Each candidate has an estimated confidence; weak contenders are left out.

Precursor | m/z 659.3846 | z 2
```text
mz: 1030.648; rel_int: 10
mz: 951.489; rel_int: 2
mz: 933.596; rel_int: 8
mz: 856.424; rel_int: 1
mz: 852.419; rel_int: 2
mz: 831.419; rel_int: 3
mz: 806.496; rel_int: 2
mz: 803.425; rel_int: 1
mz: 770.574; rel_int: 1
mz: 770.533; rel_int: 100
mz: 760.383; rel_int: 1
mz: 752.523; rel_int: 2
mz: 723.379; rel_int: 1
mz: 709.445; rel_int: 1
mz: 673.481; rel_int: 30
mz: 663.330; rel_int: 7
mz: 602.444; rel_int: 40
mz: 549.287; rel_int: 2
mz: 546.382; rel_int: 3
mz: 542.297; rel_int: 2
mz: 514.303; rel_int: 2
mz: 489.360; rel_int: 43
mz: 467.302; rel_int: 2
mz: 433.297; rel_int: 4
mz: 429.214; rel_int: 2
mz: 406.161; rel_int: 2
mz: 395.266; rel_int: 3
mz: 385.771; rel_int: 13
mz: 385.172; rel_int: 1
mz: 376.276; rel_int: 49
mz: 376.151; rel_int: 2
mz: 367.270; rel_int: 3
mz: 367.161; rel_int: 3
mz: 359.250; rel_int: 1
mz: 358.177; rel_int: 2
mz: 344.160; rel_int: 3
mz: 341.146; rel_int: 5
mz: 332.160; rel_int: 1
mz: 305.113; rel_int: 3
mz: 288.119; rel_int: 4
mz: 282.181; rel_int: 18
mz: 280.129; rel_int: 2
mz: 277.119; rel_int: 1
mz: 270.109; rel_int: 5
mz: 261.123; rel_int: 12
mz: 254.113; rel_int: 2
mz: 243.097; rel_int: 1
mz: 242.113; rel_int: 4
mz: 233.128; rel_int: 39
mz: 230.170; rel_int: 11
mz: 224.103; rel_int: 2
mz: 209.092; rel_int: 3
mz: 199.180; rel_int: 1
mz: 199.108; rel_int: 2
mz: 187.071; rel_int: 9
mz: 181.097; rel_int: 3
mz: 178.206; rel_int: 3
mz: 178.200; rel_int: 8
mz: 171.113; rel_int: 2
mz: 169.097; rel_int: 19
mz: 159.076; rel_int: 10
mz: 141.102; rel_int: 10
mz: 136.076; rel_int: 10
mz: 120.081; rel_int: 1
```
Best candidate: DATPYPALIK(+229.16)
How sure: 99%
PTMs: a TMT 6/10/11-plex tag on K10
Error: +0.3 ppm
Explained intensity: 85%
Backbone bonds with an ion: 8 of 9
From protein: Insulin-degrading enzyme (Ide, Q9JHR7)
Residues: 543-552
Protein's organism: Mus musculus
Measured neutral mass: 1316.755 Da
Assignments: y1 +K(+229.16) 376.276, y2 +I 489.360, y3 +L 602.444, y4 +A 673.481, y5 +P 770.533, y5(2+) 385.771, y6 +Y 933.596, y6(2+) 467.302, y7 +P 1030.648, b2 +DA 187.071, b3 +T 288.119, b4 +P 385.172, y1-17 359.250, b3-18 270.109, b4-18 367.161, a2 159.076, int PA-28 141.102, int PA 169.097, int TP-28 171.113, int TP-18 181.097, int TP 199.108, int PY-28 233.128, int PY 261.123, int PAL 282.181, int YPA 332.160, int PYP 358.177, int PALI 395.266, int PYPA 429.214, int PYPAL 542.297, immonium Y 136.076, cleaved tag 230.170

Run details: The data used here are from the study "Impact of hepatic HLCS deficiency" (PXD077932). The biological material was derived from Mus musculus. Experimental condition: run type: fraction series; material: liver; genotype: Hlcs floxed; time: 24 h fasted; tmt mix: eGFP-injected control and iCre-injected Hlcs liver knockout; fraction: 14. The protease used was trypsin. Spectra were acquired by HCD fragmentation; the instrument was Orbitrap Fusion Lumos.